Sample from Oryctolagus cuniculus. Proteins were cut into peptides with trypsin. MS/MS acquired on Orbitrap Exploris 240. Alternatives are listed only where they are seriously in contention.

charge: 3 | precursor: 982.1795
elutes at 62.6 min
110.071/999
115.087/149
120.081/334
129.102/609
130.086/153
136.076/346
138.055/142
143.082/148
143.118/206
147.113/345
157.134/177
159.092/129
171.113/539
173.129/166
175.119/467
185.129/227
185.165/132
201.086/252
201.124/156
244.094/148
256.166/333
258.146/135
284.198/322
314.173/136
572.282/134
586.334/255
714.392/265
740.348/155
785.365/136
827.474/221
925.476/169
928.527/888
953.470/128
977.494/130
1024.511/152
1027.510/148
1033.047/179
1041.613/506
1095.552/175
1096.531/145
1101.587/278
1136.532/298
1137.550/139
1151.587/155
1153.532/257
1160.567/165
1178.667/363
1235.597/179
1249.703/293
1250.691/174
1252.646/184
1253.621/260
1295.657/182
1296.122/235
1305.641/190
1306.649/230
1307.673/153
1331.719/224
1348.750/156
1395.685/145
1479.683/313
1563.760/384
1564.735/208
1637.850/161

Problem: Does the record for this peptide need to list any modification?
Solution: Modified: yes (carbamidomethylation on C14).

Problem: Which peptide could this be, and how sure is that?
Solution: VALASSDVHSQVIC[Carbamidomethyl]EVAHITLQGGSPLR (very high)

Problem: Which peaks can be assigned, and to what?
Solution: immonium H = 110.071 | y9 = 928.527 | b2 = 171.113 | y10 = 1041.613 | y1 = 175.119 | y11 = 1178.667 | internal ALA = 256.166 | b3 = 284.198 | y12 = 1249.703 | y20^2 = 1101.587 | y7 = 714.392 | y6 = 586.334 | internal AL = 185.129 | y8 = 827.474 | a2 = 143.118 | y24^2 = 1295.657 | y19^2 = 1033.047 | internal AL-28 = 157.134 | b11 = 1095.552 | y26^3 = 925.476 | y15 = 1637.850